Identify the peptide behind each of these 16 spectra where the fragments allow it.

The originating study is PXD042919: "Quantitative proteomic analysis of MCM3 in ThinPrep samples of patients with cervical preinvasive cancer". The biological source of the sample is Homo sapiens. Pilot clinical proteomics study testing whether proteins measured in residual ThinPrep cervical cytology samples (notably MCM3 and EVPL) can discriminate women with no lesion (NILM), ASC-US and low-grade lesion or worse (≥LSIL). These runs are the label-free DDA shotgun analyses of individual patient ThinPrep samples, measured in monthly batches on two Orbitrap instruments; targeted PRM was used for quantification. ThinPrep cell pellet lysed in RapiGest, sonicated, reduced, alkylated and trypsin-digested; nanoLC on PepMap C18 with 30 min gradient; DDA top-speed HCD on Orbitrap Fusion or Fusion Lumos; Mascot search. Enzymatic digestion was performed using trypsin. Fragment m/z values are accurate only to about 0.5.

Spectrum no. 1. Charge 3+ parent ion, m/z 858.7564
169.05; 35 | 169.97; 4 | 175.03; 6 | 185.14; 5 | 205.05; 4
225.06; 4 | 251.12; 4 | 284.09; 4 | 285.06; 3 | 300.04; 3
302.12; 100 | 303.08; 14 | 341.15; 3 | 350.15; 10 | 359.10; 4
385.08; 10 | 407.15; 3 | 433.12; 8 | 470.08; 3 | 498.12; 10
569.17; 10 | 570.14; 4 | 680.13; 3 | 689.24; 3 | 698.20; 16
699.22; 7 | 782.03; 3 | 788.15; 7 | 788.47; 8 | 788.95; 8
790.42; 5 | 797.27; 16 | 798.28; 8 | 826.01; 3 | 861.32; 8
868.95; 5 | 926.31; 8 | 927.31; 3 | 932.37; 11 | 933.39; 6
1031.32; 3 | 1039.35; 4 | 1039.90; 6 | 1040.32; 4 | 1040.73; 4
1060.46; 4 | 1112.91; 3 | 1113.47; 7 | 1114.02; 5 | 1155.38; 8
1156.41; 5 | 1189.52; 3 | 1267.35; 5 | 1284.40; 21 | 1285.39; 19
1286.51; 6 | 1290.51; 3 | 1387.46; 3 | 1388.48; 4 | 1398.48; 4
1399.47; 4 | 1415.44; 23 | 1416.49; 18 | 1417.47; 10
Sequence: VLHFDQVTENTTEKAATYHVDR
Posterior probability: 90%
Could also be: none
Explained intensity: 21%; From protein: Serpin B4 (SERPINB4, P48594); Organism: Homo sapiens
Peak annotations:
175.03	y1
185.14	a2
350.15	b3
689.24	y5
790.42	y6
861.32	y7
932.37	y8
933.39	y8 isotope
1039.35	y18++
1060.46	y9
1112.91	y19++
1155.38	a10
1189.52	y10
1284.40	b11
1285.39	b11 isotope
1290.51	y11

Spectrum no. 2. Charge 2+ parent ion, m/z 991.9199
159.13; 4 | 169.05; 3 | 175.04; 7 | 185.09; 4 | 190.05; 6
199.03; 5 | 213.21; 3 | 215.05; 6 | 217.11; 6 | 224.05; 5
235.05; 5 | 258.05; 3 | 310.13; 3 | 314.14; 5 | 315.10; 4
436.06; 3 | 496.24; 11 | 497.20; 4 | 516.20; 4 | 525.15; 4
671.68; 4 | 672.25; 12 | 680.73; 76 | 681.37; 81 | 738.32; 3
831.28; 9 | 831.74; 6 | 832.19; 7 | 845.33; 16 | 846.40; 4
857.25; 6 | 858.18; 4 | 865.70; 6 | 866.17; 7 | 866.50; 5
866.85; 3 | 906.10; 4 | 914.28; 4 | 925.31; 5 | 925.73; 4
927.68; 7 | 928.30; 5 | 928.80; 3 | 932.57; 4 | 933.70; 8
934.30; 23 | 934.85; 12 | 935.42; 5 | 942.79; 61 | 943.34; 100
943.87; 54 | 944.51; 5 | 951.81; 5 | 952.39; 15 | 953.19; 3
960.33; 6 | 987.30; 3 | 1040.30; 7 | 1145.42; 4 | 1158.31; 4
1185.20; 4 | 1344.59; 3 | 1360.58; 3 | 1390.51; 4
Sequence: YM[Oxidation]TETWDPSHAPDNFR
Posterior probability: 35%
Could also be: YMTETW[Oxidation]DPSHAPDNFR 10%
Peak annotations (best match):
159.13	imm(W)
175.04	y1
436.06	y3
831.28	b14++
943.34	y8
1040.30	b8

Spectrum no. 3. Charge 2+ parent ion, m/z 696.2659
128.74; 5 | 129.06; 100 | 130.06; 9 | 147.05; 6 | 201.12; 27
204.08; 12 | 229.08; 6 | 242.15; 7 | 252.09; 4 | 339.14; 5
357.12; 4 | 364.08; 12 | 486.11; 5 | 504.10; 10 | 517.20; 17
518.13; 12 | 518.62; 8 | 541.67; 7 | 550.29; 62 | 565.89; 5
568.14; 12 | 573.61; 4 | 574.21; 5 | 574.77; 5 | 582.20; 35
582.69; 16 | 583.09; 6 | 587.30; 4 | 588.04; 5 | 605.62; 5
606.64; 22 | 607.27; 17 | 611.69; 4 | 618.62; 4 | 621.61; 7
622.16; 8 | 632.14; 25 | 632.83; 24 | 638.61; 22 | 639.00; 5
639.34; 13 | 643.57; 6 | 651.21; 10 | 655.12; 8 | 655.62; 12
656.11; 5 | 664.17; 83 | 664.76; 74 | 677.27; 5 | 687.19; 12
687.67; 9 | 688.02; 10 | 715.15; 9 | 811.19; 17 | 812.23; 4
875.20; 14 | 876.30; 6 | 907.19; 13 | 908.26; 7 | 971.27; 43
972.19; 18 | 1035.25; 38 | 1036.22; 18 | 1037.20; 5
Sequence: DLKC[Carbamidomethyl]C[Carbamidomethyl]M[Oxidation]GM[Oxidation]C[Carbamidomethyl]GK
Posterior probability: 99%
Could also be: none
Explained intensity: 36%; From protein: Antileukoproteinase (SLPI, P03973); Organism: Homo sapiens
Peak annotations:
129.06	y1-H2O
147.05	y1
201.12	a2
204.08	y2
229.08	b2
339.14	b3-H2O
357.12	b3
364.08	y3
517.20	b4
568.14	y5
582.20	y9++
638.61	y10++
677.27	b5
687.19	prec-H2O++
715.15	y6
875.20	y7
876.30	y7 isotope
1035.25	y8
1036.22	y8 isotope

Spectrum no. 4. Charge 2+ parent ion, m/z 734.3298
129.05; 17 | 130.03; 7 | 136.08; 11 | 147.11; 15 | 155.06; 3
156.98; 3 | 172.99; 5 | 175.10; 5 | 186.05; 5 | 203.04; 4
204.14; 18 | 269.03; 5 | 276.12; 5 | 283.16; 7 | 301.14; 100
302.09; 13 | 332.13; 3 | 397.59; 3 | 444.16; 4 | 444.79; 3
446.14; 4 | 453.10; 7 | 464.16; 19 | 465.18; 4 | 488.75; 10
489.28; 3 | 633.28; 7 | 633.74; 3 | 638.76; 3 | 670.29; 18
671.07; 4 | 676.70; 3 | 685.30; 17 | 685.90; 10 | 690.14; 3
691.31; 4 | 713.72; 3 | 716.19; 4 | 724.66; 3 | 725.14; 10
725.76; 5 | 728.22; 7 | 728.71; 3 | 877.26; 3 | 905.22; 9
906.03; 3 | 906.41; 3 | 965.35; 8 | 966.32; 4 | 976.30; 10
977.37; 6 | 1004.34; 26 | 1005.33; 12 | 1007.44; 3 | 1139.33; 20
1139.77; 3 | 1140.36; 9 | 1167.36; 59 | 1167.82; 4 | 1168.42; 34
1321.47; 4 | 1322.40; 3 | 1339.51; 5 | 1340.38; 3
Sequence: SDEEC[Carbamidomethyl]RQVYPGK
Posterior probability: 99%
Could also be: none
Explained intensity: 61%; From protein: Kallikrein-13 (KLK13, Q9UKR3); Organism: Homo sapiens
Peak annotations:
129.05	y1-H2O
136.08	imm(Y)
147.11	y1
175.10	a2
186.05	y2-H2O
203.04	b2
204.14	y2
283.16	y3-H2O
301.14	y3
332.13	b3
446.14	y4-H2O
464.16	y4
465.18	y4 isotope
691.31	y6
725.14	prec-H2O++
877.26	a7
905.22	b7
906.03	b7 isotope
976.30	a8
1004.34	b8
1005.33	b8 isotope
1007.44	y8
1139.33	a9
1167.36	b9
1321.47	b11
1322.40	b11 isotope

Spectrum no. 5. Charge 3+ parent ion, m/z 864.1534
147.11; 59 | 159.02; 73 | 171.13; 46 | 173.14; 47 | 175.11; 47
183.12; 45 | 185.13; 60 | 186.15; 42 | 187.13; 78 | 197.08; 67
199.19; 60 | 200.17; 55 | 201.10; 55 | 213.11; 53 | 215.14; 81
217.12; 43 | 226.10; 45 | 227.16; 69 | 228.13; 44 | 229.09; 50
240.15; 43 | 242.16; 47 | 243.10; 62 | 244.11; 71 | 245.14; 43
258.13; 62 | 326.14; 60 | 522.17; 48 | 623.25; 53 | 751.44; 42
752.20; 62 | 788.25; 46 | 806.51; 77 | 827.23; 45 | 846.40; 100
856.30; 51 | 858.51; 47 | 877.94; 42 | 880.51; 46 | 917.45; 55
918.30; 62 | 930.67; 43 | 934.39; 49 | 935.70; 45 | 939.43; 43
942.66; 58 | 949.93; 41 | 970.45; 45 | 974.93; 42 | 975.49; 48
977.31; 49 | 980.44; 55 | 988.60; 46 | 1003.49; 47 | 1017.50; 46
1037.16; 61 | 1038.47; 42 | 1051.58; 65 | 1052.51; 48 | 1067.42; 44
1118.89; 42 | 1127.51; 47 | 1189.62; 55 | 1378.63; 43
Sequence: LTELEKALNSIIDVYHKYSLIK
Posterior probability: 90%
Could also be: none
Explained intensity: 19%; From protein: Protein S100-A8 (S100A8, P05109); Organism: Homo sapiens
Peak annotations:
147.11	y1
187.13	a2
215.14	b2
242.16	y2-H2O
623.25	y5
751.44	y6
858.51	prec-H2O+++
939.43	y16++
1003.49	y17++
1051.58	y8
1052.51	y8 isotope
1378.63	y11

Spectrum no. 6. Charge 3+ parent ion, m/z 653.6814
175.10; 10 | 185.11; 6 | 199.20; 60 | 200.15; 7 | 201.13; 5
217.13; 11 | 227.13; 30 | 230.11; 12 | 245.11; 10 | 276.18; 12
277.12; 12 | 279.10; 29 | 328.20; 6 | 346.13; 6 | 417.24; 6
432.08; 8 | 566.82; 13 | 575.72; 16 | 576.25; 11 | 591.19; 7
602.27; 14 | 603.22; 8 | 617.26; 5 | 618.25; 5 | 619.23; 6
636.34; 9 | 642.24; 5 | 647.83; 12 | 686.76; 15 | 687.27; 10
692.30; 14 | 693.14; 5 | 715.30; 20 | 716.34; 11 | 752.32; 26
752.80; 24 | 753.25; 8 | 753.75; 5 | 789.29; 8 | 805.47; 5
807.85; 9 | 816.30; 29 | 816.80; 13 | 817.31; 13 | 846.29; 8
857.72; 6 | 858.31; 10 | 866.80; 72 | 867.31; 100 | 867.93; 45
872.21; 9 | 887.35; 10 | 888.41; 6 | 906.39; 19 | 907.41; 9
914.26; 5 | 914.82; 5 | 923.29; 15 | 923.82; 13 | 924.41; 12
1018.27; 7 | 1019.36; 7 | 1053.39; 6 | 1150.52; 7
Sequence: LLTQMTRLDGDLGQIER
Posterior probability: 99%
Could also be: none
Explained intensity: 39%; From protein: Envoplakin (EVPL, Q92817); Organism: Homo sapiens
Peak annotations:
175.10	y1
199.20	a2
227.13	b2
328.20	b3
417.24	y3
602.27	y5
636.34	y11++
647.83	prec-H2O+++
686.76	y12++
715.30	y6
716.34	y6 isotope
752.32	y13++
816.80	y14++
867.31	y15++
887.35	y8
888.41	y8 isotope
923.29	y16++

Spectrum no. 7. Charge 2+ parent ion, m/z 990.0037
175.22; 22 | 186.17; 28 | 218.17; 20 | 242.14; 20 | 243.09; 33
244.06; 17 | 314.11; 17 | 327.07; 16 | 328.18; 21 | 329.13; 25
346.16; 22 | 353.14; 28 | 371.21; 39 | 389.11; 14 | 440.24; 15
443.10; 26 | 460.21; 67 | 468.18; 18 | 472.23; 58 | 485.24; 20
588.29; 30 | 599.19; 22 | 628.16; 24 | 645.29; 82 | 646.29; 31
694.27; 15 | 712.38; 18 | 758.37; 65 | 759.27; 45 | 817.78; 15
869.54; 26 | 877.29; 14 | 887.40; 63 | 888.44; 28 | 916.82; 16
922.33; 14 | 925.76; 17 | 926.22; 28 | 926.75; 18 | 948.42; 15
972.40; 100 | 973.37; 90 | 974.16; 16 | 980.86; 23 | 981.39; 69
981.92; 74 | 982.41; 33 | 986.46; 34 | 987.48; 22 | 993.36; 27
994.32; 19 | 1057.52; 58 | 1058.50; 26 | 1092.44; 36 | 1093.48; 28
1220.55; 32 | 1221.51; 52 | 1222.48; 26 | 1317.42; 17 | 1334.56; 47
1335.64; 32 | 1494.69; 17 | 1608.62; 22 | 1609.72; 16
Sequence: KLENC[Carbamidomethyl]NYAVELGKNQAK
Posterior probability: 99%
Could also be: none
Explained intensity: 64%; From protein: Plastin-2 (LCP1, P13796); Organism: Homo sapiens
Peak annotations:
218.17	y2
242.14	b2
328.18	y3-H2O
329.13	y3-NH3
346.16	y3
353.14	b3-H2O
371.21	b3
443.10	y4-NH3
460.21	y4
468.18	b4-NH3
485.24	b4
588.29	y5
628.16	b5-NH3
645.29	y6
646.29	y6 isotope
758.37	y7
869.54	y15++
887.40	y8
888.44	y8 isotope
922.33	b7
926.22	y16++
981.39	prec-H2O++
981.92	prec-NH3++
986.46	y9
987.48	y9 isotope
993.36	b8
994.32	b8 isotope
1057.52	y10
1058.50	y10 isotope
1092.44	b9
1093.48	b9 isotope
1220.55	y11
1221.51	b10
1222.48	b10 isotope
1334.56	y12 or b11
1494.69	y13
1608.62	y14
1609.72	y14 isotope

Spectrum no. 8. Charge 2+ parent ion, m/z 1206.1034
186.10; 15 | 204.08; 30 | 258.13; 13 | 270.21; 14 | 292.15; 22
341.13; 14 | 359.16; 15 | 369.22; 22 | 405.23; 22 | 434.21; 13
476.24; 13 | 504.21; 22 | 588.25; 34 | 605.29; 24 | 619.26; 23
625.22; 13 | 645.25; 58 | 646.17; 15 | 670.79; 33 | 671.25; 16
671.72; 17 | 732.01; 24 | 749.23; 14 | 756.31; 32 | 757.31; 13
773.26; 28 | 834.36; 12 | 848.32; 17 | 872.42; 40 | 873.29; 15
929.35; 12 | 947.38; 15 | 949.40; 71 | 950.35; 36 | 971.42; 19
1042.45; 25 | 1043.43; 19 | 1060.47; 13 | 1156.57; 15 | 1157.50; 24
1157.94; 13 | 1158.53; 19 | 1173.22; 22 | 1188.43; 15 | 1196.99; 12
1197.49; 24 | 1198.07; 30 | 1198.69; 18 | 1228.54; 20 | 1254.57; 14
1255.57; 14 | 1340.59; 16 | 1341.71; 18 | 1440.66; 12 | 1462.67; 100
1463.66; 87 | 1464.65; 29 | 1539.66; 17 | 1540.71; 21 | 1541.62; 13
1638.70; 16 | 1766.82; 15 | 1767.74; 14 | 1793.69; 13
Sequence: YKLVDNTDPHAWVVQGPGGETK
Posterior probability: 99%
Could also be: none
Explained intensity: 62%; From protein: Envoplakin (EVPL, Q92817); Organism: Homo sapiens
Peak annotations:
292.15	b2
359.16	y3-H2O
405.23	b3
434.21	y4
476.24	a4
504.21	b4
588.25	y6
619.26	b5
645.25	y7
646.17	y7 isotope
732.01	y14++
756.31	y8-NH3
757.31	y8-NH3 isotope
773.26	y8
834.36	b7
872.42	y9
873.29	y9 isotope
949.40	b8
950.35	b8 isotope
971.42	y10
1060.47	y20++
1157.50	y11
1196.99	prec-H2O++
1198.07	prec-NH3++
1228.54	y12
1254.57	b11
1440.66	b12
1462.67	y14
1463.66	y14 isotope
1539.66	b13
1638.70	b14
1766.82	b15
1767.74	b15 isotope

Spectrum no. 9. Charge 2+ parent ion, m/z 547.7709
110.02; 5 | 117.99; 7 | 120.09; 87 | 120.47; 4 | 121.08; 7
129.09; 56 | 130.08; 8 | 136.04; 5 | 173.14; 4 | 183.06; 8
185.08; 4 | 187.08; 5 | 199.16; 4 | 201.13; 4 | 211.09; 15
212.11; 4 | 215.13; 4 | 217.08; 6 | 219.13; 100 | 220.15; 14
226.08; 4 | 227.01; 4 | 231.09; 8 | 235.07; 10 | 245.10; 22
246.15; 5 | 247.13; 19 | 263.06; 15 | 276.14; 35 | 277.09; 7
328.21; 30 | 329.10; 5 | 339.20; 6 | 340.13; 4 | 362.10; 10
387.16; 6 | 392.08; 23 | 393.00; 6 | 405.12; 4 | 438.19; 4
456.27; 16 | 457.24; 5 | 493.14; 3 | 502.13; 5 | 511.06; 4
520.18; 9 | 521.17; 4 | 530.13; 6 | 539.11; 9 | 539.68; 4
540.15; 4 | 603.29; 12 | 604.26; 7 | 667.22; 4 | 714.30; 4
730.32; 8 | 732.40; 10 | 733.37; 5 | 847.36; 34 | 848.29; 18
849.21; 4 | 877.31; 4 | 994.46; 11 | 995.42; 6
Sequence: no peptide assigned

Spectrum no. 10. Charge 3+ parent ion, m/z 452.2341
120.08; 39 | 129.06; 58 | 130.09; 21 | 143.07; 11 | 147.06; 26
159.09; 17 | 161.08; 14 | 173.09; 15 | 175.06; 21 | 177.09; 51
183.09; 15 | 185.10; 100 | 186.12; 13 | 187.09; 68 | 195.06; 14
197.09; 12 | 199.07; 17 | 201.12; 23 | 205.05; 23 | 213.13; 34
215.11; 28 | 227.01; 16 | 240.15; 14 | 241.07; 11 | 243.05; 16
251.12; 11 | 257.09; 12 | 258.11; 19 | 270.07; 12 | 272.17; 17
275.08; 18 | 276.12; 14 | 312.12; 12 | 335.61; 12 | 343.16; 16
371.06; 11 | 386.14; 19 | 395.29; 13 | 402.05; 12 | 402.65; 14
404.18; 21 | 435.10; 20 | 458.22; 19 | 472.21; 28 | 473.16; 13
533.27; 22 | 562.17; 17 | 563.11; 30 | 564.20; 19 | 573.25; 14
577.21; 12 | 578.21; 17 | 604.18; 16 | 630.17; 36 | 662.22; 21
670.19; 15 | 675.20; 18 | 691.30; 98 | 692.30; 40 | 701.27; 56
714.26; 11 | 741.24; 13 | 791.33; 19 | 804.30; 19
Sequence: not identified

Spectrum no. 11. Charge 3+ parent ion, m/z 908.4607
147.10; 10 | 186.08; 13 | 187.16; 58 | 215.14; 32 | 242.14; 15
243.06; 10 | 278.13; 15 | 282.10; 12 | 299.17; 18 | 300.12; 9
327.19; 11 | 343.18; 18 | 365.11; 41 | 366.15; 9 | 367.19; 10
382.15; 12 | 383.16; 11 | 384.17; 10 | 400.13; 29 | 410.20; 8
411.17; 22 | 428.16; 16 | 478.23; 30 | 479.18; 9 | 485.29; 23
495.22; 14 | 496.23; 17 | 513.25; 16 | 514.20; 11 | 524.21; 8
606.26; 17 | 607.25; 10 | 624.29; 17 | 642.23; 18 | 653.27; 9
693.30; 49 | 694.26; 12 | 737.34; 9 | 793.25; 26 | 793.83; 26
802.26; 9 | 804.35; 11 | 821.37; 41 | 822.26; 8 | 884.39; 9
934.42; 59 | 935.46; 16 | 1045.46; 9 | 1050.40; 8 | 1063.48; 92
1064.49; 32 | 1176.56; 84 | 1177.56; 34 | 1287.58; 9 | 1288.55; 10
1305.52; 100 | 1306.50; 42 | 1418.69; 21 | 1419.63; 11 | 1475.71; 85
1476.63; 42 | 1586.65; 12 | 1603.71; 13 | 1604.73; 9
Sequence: NVRVQAQENAHGLSSSLQSNELVDK
Posterior probability: 35%
Could also be: QHKTLGAEPSQQPGSNETLRTTSQK 35%
Peak annotations (best match):
147.10	y1
186.08	a2 or b3++
299.17	b5++
343.18	y3-H2O
624.29	b11++
653.27	b12++
804.35	y7
821.37	b23+++
1045.46	y9
1305.52	y24++

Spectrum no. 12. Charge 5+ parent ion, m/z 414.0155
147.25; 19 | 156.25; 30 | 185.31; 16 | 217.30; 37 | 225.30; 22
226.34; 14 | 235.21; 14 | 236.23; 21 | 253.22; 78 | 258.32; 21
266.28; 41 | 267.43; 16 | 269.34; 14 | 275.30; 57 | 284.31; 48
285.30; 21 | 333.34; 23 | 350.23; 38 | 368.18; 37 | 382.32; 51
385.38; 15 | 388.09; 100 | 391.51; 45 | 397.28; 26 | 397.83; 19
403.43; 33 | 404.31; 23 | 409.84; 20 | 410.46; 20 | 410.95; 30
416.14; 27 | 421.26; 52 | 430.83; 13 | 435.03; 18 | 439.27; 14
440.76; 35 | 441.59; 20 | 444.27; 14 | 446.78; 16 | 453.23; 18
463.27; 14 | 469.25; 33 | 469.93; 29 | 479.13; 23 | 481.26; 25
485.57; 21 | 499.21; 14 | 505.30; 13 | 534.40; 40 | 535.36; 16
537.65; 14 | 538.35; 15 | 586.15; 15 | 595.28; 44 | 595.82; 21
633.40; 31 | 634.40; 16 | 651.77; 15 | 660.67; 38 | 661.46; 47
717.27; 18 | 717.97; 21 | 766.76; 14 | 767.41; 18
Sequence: DHDKSKGHFHMIVIHHK
Posterior probability: 99%
Could also be: none
Explained intensity: 30%; From protein: Semenogelin-2 (SEMG2, Q02383); Organism: Homo sapiens
Peak annotations:
147.25	y1
253.22	b2
284.31	y2
368.18	b3
388.09	y9+++
421.26	y3
534.40	y4
535.36	y4 isotope
595.28	b10++ or b15+++
633.40	y5
634.40	y5 isotope
660.67	b11++

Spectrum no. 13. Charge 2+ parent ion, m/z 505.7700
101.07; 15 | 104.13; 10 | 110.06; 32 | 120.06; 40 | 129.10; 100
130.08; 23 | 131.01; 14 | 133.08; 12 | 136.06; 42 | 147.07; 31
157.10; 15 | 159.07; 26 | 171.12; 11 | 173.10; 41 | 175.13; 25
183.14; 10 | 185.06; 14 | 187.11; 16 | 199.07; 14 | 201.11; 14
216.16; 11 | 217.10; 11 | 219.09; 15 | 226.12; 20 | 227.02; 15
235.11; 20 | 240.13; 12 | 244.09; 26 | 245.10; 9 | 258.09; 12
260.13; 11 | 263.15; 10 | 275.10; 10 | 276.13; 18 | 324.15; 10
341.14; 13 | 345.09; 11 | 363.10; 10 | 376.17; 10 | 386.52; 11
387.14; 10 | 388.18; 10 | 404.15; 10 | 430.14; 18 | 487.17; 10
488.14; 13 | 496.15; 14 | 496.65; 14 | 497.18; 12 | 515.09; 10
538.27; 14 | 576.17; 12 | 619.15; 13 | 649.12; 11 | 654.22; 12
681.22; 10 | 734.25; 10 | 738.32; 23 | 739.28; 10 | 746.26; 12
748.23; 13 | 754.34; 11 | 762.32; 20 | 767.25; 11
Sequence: unassigned

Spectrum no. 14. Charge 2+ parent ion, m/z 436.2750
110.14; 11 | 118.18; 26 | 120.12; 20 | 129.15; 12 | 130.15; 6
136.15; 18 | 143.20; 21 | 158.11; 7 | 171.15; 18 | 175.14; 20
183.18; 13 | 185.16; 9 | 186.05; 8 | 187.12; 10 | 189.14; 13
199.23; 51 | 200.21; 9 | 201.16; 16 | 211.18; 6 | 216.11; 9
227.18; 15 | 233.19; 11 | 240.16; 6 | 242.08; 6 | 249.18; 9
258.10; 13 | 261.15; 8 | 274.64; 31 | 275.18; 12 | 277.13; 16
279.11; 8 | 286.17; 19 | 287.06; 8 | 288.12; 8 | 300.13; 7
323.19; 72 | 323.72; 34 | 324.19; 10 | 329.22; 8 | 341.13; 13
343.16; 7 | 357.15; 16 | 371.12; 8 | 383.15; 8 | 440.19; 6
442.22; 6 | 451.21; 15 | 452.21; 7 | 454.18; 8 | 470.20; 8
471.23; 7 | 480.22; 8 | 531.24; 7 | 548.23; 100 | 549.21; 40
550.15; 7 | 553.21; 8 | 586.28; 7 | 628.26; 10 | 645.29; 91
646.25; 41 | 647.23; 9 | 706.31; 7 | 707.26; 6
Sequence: no reliable match

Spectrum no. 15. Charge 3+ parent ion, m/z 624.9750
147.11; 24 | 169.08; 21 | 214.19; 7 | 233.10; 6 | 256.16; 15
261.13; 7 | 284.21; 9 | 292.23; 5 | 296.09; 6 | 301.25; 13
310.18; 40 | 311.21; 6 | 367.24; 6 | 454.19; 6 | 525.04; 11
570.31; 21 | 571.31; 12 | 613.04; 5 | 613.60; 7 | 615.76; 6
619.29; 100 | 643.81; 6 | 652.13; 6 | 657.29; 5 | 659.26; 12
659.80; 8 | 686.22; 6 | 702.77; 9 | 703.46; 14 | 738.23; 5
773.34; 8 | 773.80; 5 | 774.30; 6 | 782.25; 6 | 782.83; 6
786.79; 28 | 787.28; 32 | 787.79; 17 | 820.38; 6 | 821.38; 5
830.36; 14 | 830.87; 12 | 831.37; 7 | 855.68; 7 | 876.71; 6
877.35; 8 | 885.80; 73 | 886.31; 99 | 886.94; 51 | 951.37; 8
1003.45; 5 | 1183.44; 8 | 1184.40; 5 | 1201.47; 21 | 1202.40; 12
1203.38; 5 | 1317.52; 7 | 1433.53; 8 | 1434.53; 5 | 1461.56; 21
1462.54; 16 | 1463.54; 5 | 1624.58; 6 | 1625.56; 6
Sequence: no peptide assigned

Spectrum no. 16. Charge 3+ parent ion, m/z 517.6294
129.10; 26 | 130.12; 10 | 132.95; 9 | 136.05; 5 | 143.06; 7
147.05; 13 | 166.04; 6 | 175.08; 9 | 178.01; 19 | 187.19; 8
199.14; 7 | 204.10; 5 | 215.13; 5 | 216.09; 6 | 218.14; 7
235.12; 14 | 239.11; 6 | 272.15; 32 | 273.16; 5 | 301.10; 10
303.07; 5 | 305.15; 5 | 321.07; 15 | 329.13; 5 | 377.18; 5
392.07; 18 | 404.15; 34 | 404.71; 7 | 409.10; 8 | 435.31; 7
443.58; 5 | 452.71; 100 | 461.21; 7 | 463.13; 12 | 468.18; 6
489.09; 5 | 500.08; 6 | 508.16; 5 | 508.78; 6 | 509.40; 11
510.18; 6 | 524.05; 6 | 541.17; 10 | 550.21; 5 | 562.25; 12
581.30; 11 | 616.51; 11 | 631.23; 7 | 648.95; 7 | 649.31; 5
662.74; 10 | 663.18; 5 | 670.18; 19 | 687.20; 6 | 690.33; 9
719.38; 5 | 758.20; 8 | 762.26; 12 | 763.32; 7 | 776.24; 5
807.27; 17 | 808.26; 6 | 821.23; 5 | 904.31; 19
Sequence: no reliable match